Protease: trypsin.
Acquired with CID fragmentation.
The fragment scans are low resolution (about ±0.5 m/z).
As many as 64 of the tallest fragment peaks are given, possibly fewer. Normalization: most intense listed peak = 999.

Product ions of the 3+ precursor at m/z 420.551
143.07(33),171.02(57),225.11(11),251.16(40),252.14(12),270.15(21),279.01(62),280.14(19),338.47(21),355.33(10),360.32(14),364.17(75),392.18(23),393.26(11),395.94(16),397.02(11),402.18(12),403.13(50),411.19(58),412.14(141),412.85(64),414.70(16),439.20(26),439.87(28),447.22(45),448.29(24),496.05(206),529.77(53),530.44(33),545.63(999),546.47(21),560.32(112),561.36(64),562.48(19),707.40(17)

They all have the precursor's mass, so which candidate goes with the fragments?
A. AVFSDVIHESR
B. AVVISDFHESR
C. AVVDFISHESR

B
Matched b and y fragment ions: 2 for A, 7 for B and 4 for C.

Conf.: 98%
Assignments: 143.07: a2, 171.02: b2, 270.15: b3, 338.47: y5++, 439.20: y7++, 496.05: y8++, 545.63: y9++